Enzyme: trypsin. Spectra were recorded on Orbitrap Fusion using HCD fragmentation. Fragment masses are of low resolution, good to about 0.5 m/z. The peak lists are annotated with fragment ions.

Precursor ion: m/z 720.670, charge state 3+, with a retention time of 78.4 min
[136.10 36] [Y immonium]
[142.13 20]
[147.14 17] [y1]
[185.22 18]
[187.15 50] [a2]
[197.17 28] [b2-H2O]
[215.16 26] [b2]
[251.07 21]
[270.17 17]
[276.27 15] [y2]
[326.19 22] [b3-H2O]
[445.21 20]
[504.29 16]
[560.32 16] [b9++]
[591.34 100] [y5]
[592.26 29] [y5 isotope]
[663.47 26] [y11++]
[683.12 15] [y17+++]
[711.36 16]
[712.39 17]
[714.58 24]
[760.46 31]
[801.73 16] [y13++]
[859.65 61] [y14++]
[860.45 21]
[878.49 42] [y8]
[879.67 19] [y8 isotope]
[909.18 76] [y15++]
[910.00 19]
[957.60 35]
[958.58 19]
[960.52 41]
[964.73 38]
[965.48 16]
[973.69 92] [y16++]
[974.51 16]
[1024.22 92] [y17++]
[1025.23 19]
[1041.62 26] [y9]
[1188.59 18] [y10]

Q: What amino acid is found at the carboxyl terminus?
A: K, that is, lysine.

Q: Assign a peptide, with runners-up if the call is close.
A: LTEVDNYHFYSSIPSMEK
ID confidence: 99%

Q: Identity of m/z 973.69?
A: Assignment for m/z 973.69: y16++, i.e. the last 16 residues (EVDNYHFYSSIPSMEK), charge 2+.

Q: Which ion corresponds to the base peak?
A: m/z 591.34 = y5; the last 5 residues (PSMEK), charge 1+.

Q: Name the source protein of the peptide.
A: Nuclear factor erythroid 2-related factor 2 (NFE2L2, Q16236), residues 220 to 237.